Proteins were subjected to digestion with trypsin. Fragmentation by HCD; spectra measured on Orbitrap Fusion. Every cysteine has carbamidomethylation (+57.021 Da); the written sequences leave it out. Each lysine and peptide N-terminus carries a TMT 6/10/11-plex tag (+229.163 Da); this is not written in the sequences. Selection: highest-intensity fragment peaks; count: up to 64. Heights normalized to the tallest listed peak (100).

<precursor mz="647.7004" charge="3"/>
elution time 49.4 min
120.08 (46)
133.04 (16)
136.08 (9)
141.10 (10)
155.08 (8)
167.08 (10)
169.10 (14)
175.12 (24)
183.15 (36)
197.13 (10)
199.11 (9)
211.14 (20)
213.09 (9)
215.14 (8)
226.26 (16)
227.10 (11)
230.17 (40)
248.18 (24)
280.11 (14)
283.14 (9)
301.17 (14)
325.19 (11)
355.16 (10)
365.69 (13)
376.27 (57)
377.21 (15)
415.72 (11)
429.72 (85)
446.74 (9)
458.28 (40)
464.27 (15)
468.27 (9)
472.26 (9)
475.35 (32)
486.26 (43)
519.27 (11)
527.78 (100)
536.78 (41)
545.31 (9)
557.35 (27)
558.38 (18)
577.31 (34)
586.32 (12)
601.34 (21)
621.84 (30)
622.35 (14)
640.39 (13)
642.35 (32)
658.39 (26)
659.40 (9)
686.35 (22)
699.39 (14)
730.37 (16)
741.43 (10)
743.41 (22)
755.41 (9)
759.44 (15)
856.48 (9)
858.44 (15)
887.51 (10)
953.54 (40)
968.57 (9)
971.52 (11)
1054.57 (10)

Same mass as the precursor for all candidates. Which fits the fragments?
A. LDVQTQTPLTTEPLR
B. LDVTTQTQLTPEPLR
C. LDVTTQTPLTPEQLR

C, i.e. LDVTTQTPLTPEQLR. b and y ions matched: 3 for A, 8 for B and 11 for C.

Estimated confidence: very strong
Fragment matches: y1 (175.12) | whole tag (230.17) | int. PEQ (355.16) | b2 (458.28) | y8-18(2+) (468.27) | y4 (545.31) | b3 (557.35) | b4-18 (640.39) | y5 (642.35) | b4 (658.39) | b5-18 (741.43) | y6 (743.41) | b5 (759.44) | y7 (856.48) | b6 (887.51) | y8 (953.54) | b7-17 (971.52)